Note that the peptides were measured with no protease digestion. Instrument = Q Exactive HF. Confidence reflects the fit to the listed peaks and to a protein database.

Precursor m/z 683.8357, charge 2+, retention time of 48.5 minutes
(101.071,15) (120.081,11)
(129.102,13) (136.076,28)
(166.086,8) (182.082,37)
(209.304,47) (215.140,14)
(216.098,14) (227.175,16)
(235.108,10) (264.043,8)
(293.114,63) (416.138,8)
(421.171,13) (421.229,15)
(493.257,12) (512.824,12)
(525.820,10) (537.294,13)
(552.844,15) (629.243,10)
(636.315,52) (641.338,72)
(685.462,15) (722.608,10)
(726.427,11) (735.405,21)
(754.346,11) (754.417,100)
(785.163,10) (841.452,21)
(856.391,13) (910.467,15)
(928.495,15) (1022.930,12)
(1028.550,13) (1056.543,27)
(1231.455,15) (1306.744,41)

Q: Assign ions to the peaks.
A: y1+ +Y 182.082 | b6+ 641.338 | b7+ +L 754.417 | b8+ +S 841.452 | b8++ 421.229 | b9+ +S 928.495 | b10+ +Q 1056.543 | y2-H2O+ 293.114 | y3-H2O+ 421.171 | b9-H2O+ 910.467 | a7+ 726.427 | a10+ 1028.550 | internal SQ 216.098 | immonium Q 101.071 | immonium Y 136.076

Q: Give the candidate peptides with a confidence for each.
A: RQAEGVLSSQEY
ID confidence: very high, 99%

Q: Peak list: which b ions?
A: b6, b7, b8, b9 and b10.

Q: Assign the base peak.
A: m/z 754.417 represents b7+, namely the first 7 residues (RQAEGVL), charge 1+.

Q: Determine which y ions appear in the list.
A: y1.

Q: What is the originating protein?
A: Spectrin beta chain, non-erythrocytic 2 (SPTBN2, O15020), residues 1182 to 1193.